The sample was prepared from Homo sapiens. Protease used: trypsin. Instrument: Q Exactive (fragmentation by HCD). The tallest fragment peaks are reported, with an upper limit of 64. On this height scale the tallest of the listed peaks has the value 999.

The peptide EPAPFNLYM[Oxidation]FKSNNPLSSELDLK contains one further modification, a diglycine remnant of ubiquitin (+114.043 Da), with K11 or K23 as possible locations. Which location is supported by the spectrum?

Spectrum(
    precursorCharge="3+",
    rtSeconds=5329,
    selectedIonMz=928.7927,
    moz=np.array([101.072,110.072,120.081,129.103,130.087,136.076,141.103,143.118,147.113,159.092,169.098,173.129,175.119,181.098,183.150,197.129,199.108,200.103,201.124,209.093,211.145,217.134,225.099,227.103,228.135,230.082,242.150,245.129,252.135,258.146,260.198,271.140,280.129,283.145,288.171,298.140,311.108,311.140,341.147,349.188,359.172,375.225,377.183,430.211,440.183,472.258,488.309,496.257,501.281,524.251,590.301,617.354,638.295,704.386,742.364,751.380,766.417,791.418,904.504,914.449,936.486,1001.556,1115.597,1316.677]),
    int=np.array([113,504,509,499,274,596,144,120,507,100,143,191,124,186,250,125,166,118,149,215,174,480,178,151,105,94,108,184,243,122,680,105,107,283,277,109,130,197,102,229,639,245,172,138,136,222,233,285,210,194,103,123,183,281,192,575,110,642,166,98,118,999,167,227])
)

A modification at K11 accounts for y2 at 260.198, y7 at 791.418 and y9 at 1001.556, whereas one at K23 does not. Site = K11; peptide = EPAPFNLYM[Oxidation]FK[GG]SNNPLSSELDLK.

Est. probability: 0.99
Peak identities: imm(F) at 120.081; y1-H2O at 129.103; y1-NH3 at 130.087; imm(Y) at 136.076; internal-PA-CO at 141.103; y1 at 147.113; internal-PA at 169.098; internal-LS-CO at 173.129; internal-PL-CO at 183.150; a2 at 199.108; internal-LS at 201.124; b2-H2O at 209.093; internal-PL at 211.145; internal-PF-CO at 217.134; b2 at 227.103; internal-NL at 228.135; internal-PF at 245.129; y2 at 260.198; b3-H2O at 280.129; b3 at 298.140; internal-YM[Oxidation] at 311.108; internal-PFN at 359.172; y3 at 375.225; b4-H2O at 377.183; internal-APFN at 430.211; internal-PFNL at 472.258; y4 at 488.309; y9²⁺ at 501.281; b5-H2O at 524.251; y5 at 617.354; b6-H2O at 638.295; y6 at 704.386; b7-H2O at 751.380; y7 at 791.418; y8 at 904.504; b8-H2O at 914.449; y9 at 1001.556; y10 at 1115.597; y12 at 1316.677